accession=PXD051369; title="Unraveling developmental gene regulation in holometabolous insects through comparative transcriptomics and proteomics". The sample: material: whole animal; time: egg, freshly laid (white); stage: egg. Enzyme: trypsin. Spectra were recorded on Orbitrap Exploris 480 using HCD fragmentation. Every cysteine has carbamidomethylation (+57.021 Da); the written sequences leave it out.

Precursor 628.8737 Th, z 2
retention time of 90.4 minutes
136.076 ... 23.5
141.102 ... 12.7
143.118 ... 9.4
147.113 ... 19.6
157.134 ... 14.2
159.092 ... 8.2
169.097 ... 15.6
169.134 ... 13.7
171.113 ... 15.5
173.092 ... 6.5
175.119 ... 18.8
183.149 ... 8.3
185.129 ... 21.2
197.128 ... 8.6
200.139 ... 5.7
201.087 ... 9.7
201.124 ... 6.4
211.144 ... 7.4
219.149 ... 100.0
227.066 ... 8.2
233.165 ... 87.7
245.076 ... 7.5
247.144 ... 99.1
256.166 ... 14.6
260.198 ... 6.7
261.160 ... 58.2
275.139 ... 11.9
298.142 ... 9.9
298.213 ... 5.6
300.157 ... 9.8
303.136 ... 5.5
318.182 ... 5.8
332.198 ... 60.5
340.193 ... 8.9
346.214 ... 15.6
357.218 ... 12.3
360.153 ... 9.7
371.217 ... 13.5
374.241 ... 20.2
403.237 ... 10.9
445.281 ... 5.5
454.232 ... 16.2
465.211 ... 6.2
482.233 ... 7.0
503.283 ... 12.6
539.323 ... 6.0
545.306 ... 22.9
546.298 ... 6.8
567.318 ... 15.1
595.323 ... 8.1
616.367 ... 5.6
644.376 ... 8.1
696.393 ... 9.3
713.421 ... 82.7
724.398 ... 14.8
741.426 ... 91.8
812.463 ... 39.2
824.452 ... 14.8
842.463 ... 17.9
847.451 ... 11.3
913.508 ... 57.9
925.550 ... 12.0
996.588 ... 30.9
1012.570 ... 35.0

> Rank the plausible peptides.
FIALAPVGNNLK 99%

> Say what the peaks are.
- y1, 147.113
- y2, 260.198
- y3, 374.241
- y5, 545.306
- y6, 644.376
- y7, 741.426
- y7++, 371.217
- y8, 812.463
- y9, 925.550
- y10, 996.588
- b2, 261.160
- b3, 332.198
- b4, 445.281
- y3-NH3, 357.218
- y7-NH3, 724.398
- a2, 233.165
- internal ALA, 256.166
- internal IAL, 298.213
- internal PVGNN, 482.233
- internal PVGNNL, 595.323
Probable second peptide in the scan: VFVAEPLENLK/2 at m/z 629.86, with b2 247.144, b3 346.214, y4 503.283, y5 616.367, y6 713.421, y7 842.463, y9 1012.570